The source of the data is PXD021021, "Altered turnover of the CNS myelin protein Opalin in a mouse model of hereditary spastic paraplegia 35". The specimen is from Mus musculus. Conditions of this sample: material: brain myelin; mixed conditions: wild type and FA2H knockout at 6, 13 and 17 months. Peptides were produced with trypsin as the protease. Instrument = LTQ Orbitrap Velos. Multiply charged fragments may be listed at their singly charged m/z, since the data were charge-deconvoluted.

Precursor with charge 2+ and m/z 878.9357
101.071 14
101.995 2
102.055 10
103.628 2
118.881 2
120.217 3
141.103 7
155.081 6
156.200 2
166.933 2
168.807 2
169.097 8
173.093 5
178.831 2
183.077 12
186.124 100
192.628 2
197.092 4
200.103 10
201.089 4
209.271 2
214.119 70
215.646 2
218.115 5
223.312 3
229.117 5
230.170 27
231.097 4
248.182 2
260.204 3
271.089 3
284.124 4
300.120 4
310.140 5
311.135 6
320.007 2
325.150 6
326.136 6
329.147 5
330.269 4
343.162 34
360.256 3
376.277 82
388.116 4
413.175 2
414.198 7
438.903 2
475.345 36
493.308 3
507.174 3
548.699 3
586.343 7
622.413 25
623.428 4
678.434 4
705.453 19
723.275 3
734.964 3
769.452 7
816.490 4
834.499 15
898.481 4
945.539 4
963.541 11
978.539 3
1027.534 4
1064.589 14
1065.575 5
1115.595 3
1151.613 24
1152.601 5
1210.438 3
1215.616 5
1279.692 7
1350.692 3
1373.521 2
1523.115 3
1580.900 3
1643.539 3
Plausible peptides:
1. NVEAQSTEEM[Oxidation]FVK[TMT6plex] [firm]
Modifications: oxidation on M10 and a TMT 6/10/11-plex tag on K13
Elemental formula: C72[13C]4H122N17[15N]O27S
Precursor error: +0.9 ppm
Share of listed intensity explained: 77%
Cleavages seen: 9 of 12
Protein: Leukocyte surface antigen CD47 (Cd47, Q61735)
Position in protein: 45-57
Observed mass: 1755.857 Da
Order not fixed by the main ion series: N1-V2, S6-T7
Assigned peaks: imm. Q = 101.071, imm. E = 102.055, internal EA-CO = 173.093, internal EA-H2O = 183.077, a2 = 186.124, b2-NH3 = 197.092, internal AQ = 200.103, internal EA = 201.089, b2 = 214.119, internal VE = 229.117, whole tag = 230.170, internal TE = 231.097, internal EAQ-H2O = 311.135, b3-H2O = 325.150, b3-NH3 = 326.136, internal EAQ = 329.147, b3 = 343.162, y1 = 376.277, b4 = 414.198, y2 = 475.345, internal TEEM[Oxidation] = 507.174, y3 = 622.413, y4-CH4SO = 705.453, y4 = 769.452, y5-CH4SO = 834.499, y6-CH4SO = 963.541, y6 = 1027.534, y7-CH4SO = 1064.589, y8-CH4SO = 1151.613, y8 = 1215.616